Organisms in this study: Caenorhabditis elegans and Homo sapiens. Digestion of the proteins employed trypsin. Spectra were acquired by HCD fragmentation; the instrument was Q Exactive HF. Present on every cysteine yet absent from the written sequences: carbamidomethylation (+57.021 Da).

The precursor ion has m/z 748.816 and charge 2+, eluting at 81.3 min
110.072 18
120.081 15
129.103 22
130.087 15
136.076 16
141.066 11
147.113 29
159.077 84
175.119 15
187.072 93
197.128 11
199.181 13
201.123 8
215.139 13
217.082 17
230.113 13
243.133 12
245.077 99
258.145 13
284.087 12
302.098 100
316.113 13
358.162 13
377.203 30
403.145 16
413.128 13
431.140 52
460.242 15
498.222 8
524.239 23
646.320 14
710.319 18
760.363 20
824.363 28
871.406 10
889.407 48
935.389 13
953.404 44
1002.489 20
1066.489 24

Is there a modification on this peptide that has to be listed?
Yes. Reportable: oxidation on M9.

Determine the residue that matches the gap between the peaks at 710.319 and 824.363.
The interval measures 114.044 and matches asparagine (N), residue mass 114.043.

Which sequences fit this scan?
{"DADEIENWM(ox)TEK": 0.99}

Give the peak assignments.
  147.11 y1
  377.20 y3
  524.24 y4
  710.32 y5
  824.36 y6
  953.40 y7
  1066.49 y8
  187.07 b2
  302.10 b3
  431.14 b4
  129.10 y1-H2O
  130.09 y1-NH3
  258.15 y2-H2O
  460.24 y4-CH4SO
  646.32 y5-CH4SO
  760.36 y6-CH4SO
  889.41 y7-CH4SO
  935.39 y7-H2O
  1002.49 y8-CH4SO
  284.09 b3-H2O
  413.13 b4-H2O
  159.08 a2
  403.15 a4
  215.14 int. EI-CO
  217.08 int. DE-CO
  243.13 int. EI
  245.08 int. DE
  316.11 int. ADE
  358.16 int. DEI